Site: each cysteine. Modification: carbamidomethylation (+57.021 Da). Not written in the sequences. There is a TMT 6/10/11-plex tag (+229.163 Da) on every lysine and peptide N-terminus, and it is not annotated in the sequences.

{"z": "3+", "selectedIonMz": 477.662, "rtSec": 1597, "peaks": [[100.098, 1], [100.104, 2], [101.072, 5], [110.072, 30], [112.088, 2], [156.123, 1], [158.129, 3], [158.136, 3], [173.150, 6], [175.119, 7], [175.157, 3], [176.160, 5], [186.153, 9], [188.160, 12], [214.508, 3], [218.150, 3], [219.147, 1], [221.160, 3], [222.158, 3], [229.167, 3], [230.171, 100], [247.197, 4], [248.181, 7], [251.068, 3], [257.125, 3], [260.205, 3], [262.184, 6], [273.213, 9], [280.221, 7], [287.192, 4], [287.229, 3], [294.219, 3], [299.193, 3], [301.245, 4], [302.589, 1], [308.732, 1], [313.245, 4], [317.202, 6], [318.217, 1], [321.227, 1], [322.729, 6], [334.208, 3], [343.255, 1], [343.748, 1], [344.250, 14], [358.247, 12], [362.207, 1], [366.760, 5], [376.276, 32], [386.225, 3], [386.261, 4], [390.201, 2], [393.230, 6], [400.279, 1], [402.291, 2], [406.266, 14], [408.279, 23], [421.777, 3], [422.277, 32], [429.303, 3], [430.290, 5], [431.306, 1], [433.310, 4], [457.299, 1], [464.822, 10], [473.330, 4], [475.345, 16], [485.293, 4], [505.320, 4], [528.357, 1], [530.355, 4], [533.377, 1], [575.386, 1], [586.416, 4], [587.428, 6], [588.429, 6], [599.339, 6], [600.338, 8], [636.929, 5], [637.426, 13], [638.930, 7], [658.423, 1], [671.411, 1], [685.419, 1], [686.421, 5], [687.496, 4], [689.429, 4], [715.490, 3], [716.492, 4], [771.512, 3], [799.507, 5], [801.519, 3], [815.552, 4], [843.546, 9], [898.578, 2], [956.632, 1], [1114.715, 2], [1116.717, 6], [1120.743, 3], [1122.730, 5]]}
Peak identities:
mz,ion
376.28,y1 +K
475.35,y2 +V
588.43,y3 +I
716.49,y4 +Q
587.43,b1 +K
294.22,b1 2+
322.73,b2 2+ +G
715.49,b3 +A
358.25,b3 2+
843.55,b4 +Q
422.28,b4 2+
956.63,b5 +I
528.36,b6 2+ +V
687.50,a3
815.55,a4
257.13,GAQ internal
101.07,Imm-Q
230.17,intact tag
Possible peptides: {"KGAQIVK": 0.99}
Monoisotopic mass: 1429.9589 Da
Matched intensity: 39%
Bond coverage: 6 of 6
Species: Mus musculus
Neutral mass: 1429.964 Da
Residues whose order the peaks leave open: none

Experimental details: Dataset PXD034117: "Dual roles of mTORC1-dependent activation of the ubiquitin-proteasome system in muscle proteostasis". This one is from Mus musculus. Sample conditions: material: skeletal muscle. Protein digestion was performed with trypsin. The mass spectrometer was Q Exactive HF.